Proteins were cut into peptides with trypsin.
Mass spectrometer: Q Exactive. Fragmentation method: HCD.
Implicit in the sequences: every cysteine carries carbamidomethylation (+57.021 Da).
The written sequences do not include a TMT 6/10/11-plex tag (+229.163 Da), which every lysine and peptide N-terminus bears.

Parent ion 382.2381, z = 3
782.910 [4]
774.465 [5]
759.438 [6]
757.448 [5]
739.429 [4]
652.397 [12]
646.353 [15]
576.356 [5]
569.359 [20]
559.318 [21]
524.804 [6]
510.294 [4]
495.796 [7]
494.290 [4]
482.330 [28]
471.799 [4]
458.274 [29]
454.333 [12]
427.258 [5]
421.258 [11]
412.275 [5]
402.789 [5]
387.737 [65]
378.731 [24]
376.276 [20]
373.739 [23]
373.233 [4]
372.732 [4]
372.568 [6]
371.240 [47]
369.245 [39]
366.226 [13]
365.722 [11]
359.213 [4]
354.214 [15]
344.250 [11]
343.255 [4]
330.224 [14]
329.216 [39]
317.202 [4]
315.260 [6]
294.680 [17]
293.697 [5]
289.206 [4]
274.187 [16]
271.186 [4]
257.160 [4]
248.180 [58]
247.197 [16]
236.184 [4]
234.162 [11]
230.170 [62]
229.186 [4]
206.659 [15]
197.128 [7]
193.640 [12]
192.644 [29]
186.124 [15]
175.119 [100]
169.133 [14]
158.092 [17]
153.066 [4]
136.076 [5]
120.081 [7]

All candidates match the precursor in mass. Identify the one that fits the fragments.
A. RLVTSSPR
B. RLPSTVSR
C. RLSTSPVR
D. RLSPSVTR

Which one? C, RLSTSPVR.

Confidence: 99%
Annotated peaks:
ion	m/z
y1	175.119
y2	274.187
y3	371.240
y3^2	186.124
y4	458.274
y5	559.318
y6	646.353
y7	759.438
b1^2	193.640
b3^2	293.697
b5	774.465
b5^2	387.737
y1-NH3	158.092
y2-NH3	257.160
y3-NH3	354.214
b2-NH3	482.330
b3-NH3	569.359
b5-H2O^2	378.731
b6-H2O^2	427.258
PV-CO internal	169.133
PV internal	197.128
whole tag	230.170